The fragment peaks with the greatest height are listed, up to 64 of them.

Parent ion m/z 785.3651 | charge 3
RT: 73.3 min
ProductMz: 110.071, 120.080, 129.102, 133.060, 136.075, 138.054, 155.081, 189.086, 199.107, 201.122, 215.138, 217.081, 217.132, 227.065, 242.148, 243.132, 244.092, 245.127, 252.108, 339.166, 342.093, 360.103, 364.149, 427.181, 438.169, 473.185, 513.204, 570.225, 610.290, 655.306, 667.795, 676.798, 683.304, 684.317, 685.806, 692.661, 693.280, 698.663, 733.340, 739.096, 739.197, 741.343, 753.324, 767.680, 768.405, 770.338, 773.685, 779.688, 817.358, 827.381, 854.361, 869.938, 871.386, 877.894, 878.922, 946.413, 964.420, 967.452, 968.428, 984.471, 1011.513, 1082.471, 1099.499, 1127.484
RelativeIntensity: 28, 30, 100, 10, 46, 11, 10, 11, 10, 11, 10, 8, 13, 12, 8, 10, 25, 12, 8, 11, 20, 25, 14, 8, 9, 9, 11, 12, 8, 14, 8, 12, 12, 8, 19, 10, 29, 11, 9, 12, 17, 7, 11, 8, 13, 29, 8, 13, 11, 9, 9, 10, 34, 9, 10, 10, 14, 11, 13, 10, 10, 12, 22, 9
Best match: EDDLKTDFYKDLTSLGHNEN - 0.99
Chemical formula: C101H152N26O39
Calculated monoisotopic mass: 2353.0710 Da
Error: +1.0 ppm
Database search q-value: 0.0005
Protein: Complement component C6 (C6, P13671)
Neutral mass: 2353.073 Da
Residues the ladder does not order: E1-D3, K5-D7, H17-E19
Fragment assignments: y1 at 133.060; y4 at 513.204; y5 at 570.225; y6 at 683.304; y7 at 770.338; y8 at 871.386; y9 at 984.471; y10 at 1099.499; b3 at 360.103; b4 at 473.185; b7 at 817.358; b8 at 964.420; b9 at 1127.484; b11^2+ at 685.806; y2-H2O at 244.092; y8-NH3 at 854.361; y9-NH3 at 967.452; y10-NH3 at 1082.471; b2-H2O at 227.065; b3-H2O at 342.093; b6-H2O at 684.317; b8-H2O at 946.413; b11-H2O^2+ at 676.798; b12-H2O^2+ at 733.340; b14-H2O^2+ at 827.381; a2 at 217.081; precursor-NH3^3+ at 779.688; internal TS at 189.086; internal SL at 201.122; internal LT at 215.138; internal HN at 252.108; internal TDF at 364.149; internal GHNE at 438.169; imm. H at 110.071; imm. F at 120.080; imm. Y at 136.075

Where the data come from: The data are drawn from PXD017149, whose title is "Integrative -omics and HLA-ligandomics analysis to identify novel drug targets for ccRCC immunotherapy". The specimen is from Homo sapiens. HLA ligandomics of clear cell renal cell carcinoma tumors, paired non-tumor kidney tissue and benign tissues was used to find tumor-exclusive HLA-presented peptides. These were intersected with ccRCC-enriched pathway genes from transcriptomics to propose immunotherapy targets. Conditions of this sample: material: tumor tissue; clinical group: clear cell renal cell carcinoma; extract: HLA class II peptides (Tü39 and L243 immunoprecipitation). Take into account that no protease digestion was applied to these peptides. Peptides were fragmented with HCD and the spectra were recorded on LTQ Orbitrap.